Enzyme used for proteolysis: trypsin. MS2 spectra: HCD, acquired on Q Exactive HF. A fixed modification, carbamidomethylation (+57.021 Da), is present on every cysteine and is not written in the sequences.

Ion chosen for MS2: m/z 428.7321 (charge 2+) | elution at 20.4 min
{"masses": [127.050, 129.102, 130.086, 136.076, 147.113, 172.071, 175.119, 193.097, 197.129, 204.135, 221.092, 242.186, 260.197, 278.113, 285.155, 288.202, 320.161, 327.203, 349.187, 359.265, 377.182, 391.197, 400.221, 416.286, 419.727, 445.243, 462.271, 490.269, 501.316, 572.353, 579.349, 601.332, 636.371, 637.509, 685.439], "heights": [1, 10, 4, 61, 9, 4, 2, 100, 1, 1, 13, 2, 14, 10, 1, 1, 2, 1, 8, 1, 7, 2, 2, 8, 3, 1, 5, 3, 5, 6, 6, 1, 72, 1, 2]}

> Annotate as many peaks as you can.
147.113 (y1 +K), 260.197 (y2 +L), 359.265 (y3 +V), 416.286 (y4 +G), 579.349 (y5 +Y), 636.371 (y6 +G), 400.221 (y7^2 +Y), 221.092 (b2 +GY), 278.113 (b3 +G), 129.102 (y1-18), 130.086 (y1-17), 242.186 (y2-18), 193.097 (a2), 419.727 (p-18^2), 320.161 (int(YGV)), 377.182 (int(GYGV)), 136.076 (imm Y)

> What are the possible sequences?
1. GYGYGVLK [99%]

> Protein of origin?
Non-selective voltage-gated ion channel VDAC3 (vdac3, A0A2U9BT80), residues 61 to 68; it is shared, with other genes numbering 1.

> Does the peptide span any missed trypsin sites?
Count: 0.